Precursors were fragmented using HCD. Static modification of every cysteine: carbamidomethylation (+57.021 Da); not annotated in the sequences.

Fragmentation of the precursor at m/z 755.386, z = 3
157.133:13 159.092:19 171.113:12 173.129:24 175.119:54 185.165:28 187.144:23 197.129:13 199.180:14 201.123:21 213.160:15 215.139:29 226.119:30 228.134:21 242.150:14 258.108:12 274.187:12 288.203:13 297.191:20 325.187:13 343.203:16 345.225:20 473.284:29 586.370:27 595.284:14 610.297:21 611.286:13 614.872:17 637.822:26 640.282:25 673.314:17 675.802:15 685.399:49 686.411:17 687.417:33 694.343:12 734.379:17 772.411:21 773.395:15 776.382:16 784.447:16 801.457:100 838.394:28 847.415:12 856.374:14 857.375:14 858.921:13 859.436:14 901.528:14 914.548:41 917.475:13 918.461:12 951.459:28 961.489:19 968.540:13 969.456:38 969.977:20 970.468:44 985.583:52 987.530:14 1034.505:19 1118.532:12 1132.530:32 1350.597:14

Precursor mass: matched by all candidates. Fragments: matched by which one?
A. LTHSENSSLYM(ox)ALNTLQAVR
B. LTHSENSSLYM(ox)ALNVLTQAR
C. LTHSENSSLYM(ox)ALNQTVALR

A
b and y ions with a match: 16 for A, 12 for B and 13 for C.

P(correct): 99%
Peak annotations:
AV internal 171.113
SL-CO internal 173.129
y1 175.119
a2 187.144
b2-H2O 197.129
SL internal 201.123
b2 215.139
LN internal 228.134
LQ internal 242.150
y2 274.187
y3 345.225
y4 473.284
y5 586.370
b11++ 640.282
b12++ 675.802
y6 687.417
y7-NH3 784.447
y7 801.457
b8 856.374
b8 isotope 857.375
y8 914.548
b9-H2O 951.459
y9-NH3 968.540
b9 969.456
y9 985.583
b10 1132.530
b12 1350.597